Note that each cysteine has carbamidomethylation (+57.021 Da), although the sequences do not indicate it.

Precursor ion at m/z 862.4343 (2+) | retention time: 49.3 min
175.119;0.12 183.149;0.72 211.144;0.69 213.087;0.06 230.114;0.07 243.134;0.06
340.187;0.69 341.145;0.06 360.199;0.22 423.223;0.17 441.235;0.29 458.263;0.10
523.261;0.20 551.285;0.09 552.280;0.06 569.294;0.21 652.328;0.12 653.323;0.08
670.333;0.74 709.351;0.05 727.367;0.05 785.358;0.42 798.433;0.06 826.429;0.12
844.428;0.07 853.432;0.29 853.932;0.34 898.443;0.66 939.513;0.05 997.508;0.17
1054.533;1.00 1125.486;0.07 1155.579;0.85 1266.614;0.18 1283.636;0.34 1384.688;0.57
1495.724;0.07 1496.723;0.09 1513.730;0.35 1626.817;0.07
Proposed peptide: PLETQTGVLDFYGQR (confidence 99%)
Share of listed intensity explained: 88% | From protein: Trafficking protein particle complex subunit 11 (TRAPPC11, Q7Z392) | Protein positions: 381-395 | Order taken from the database: T6-G7, G13-Q14
Identified fragments:
* 175.119 = y1+
* 183.149 = a2+
* 211.144 = b2+
* 230.114 = internal TQ
* 243.134 = internal LE
* 340.187 = b3+
* 360.199 = y3+
* 423.223 = b4-H2O+
* 441.235 = b4+
* 523.261 = y4+
* 551.285 = b5-H2O+
* 569.294 = b5+
* 652.328 = b6-H2O+
* 709.351 = b7-H2O+
* 727.367 = b7+
* 785.358 = y6+
* 798.433 = a8+
* 826.429 = b8+
* 853.432 = parent-H2O++
* 853.932 = parent-H2O++ isotope
* 898.443 = y7+
* 939.513 = b9+
* 997.508 = y8+
* 1054.533 = b10+
* 1155.579 = y10+
* 1266.614 = y11-NH3+
* 1283.636 = y11+
* 1384.688 = y12+
* 1495.724 = y13-H2O+
* 1496.723 = y13-H2O+ isotope
* 1513.730 = y13+
* 1626.817 = y14+

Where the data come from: Sample origin: Homo sapiens. The spectra were recorded with HCD fragmentation.